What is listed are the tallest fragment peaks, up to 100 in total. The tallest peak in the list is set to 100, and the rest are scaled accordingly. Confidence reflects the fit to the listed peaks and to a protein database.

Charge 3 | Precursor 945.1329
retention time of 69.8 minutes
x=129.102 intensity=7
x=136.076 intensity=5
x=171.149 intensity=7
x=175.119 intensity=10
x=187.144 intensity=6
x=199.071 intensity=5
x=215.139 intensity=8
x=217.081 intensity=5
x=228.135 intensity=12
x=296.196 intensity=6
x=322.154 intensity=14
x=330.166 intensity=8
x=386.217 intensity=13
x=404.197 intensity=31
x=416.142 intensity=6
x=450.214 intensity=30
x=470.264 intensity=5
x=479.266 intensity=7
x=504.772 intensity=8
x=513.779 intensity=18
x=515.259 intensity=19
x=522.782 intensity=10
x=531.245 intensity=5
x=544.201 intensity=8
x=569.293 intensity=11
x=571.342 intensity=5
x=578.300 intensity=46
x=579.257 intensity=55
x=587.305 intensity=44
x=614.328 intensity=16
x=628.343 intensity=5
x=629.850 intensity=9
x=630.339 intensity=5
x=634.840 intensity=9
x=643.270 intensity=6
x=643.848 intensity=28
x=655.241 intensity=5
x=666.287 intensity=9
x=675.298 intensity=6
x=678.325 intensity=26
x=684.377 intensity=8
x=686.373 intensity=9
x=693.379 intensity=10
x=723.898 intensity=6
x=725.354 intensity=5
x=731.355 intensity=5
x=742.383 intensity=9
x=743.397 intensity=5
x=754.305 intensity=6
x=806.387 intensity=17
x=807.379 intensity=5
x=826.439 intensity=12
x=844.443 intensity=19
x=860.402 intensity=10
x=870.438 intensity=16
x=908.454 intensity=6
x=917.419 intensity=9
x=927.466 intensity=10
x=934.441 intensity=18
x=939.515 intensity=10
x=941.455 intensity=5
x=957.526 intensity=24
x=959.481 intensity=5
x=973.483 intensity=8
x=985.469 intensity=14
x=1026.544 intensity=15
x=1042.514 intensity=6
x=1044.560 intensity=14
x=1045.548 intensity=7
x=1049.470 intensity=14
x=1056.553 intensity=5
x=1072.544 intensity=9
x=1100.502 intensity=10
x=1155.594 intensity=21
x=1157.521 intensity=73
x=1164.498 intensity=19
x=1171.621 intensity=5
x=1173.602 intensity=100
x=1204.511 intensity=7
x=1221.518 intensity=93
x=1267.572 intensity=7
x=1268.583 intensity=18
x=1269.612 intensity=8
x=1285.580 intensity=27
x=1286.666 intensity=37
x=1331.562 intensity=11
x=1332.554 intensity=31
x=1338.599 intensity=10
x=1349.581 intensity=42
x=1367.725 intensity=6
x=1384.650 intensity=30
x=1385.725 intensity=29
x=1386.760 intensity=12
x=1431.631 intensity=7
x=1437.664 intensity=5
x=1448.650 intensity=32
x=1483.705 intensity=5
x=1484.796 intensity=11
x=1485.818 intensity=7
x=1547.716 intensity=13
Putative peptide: LTVKEDGTLSEIVVQGDDQQVEQM[+15.9949]R (very strong)
Monoisotopic mass: 2832.3811 Da; Mass error: -1.5 ppm; Matched intensity: 75%; Bonds covered: 21 of 24; From protein: Protein COFACTOR ASSEMBLY OF COMPLEX C SUBUNIT B ccb1 (KIW84_033119, A0A9D4Y0G2); Location: 214-238; Taxon: Pisum sativum; Order not shown by the fragments: L1-T2, V3-E5
Explained peaks: 175.119 [y(1)], 322.154 [y(2)], 450.214 [y(3)], 579.257 [y(4)], 678.325 [y(5)], 806.387 [y(6)], 934.441 [y(7)], 1049.470 [y(8)], 1164.498 [y(9)], 1221.518 [y(10)], 1349.581 [y(11)], 675.298 [y(11)^2], 1448.650 [y(12)], 1547.716 [y(13)], 215.139 [b(2)], 571.342 [b(5)], 686.373 [b(6)], 743.397 [b(7)], 844.443 [b(8)], 957.526 [b(9)], 479.266 [b(9)^2], 1044.560 [b(10)], 522.782 [b(10)^2], 1173.602 [b(11)], 587.305 [b(11)^2], 643.848 [b(12)^2], 693.379 [b(13)^2], 386.217 [y(3)-CH4SO], 515.259 [y(4)-CH4SO], 614.328 [y(5)-CH4SO], 742.383 [y(6)-CH4SO], 870.438 [y(7)-CH4SO], 917.419 [y(7)-NH3], 985.469 [y(8)-CH4SO], 1100.502 [y(9)-CH4SO], 1157.521 [y(10)-CH4SO], 1285.580 [y(11)-CH4SO], 1331.562 [y(11)-H2O], 1332.554 [y(11)-NH3], 666.287 [y(11)-H2O^2], 1384.650 [y(12)-CH4SO], 1431.631 [y(12)-NH3], 296.196 [b(3)-H2O], 826.439 [b(8)-H2O], 939.515 [b(9)-H2O], 470.264 [b(9)-H2O^2], 1026.544 [b(10)-H2O], 513.779 [b(10)-H2O^2], 1155.594 [b(11)-H2O], 578.300 [b(11)-H2O^2], 634.840 [b(12)-H2O^2], 684.377 [b(13)-H2O^2], 187.144 [a(2)], 199.071 [internal SE-H2O], 217.081 [internal SE], 228.135 [internal VQ], 330.166 [internal LSE], 416.142 [internal QGDD]

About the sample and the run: This sample is of Lathyrus oleraceus origin. Recorded for this sample: material: chloroplast membrane fraction; extract: sucrose gradient membrane fraction, in-gel tryptic digest. The peptides come from proteins digested with trypsin. The mass spectrometer used for acquisition was Orbitrap Eclipse.